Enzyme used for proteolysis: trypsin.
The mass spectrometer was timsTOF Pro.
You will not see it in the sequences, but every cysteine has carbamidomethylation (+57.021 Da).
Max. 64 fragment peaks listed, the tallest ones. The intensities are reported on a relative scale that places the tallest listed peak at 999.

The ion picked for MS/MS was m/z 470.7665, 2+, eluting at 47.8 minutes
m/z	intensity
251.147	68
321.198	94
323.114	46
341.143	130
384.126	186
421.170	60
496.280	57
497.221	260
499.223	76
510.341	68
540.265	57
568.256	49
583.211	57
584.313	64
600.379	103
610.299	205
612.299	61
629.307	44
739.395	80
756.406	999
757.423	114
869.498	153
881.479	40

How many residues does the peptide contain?
Number of residues: 8.

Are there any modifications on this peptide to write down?
Nope.

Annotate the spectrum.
[(321.20, "y5(2+)"), (497.22, "int(IDMH)"), (510.34, "y4"), (540.27, "a5"), (568.26, "b5"), (739.40, "y6-NH3"), (756.41, "y6"), (869.50, "y7")]

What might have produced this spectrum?
AIDMHLLK (confidence 99%)

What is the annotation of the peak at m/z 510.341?
m/z: 510.341 | Ion: y4 | Description: the last 4 residues (HLLK), charge 1+

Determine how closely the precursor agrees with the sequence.
The calculated m/z is 470.7679, so the error is -2.9 ppm.

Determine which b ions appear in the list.
b5.

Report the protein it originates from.
DNA-binding response regulator (BKM63_14850, A0A1J7BT61), residues 114 to 121; the same sequence is also encoded elsewhere (other genes: 1).